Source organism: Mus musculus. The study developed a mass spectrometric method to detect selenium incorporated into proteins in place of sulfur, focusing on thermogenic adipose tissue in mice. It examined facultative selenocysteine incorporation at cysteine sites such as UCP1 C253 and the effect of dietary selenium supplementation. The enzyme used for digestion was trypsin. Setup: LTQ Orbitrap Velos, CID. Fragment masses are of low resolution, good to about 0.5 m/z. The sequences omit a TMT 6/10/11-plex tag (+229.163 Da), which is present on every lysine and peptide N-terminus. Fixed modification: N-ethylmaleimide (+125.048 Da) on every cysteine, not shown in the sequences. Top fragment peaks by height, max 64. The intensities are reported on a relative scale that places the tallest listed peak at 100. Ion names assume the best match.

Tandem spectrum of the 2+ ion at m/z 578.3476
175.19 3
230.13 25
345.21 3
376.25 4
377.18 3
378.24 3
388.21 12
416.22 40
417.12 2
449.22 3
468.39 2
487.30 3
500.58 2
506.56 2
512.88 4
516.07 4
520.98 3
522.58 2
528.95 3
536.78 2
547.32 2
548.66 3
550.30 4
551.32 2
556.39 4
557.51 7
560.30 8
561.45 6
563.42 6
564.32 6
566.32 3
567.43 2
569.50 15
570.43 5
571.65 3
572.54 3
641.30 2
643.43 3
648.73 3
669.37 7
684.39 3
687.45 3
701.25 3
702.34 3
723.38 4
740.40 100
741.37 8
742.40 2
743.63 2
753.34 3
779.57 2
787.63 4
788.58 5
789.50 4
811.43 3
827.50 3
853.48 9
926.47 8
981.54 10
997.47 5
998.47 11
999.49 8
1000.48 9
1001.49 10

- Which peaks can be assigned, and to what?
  {"y1": 175.19, "y4": 487.30, "y6": 643.43, "y7": 740.40, "b4": 669.37, "b6": 853.48, "b7": 981.54, "a1": 388.21, "y3 or b1": 416.22, "parent-H2O 2+": 569.50, "y7 iso1": 741.37}

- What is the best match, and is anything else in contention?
  - WPGVALQR (prob. 0.98)

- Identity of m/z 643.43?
  What appears at m/z 643.43 is y6, namely the last 6 residues (GVALQR), charge 1+.

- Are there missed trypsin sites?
  No site was missed.

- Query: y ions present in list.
  y1, y4, y6 and y7.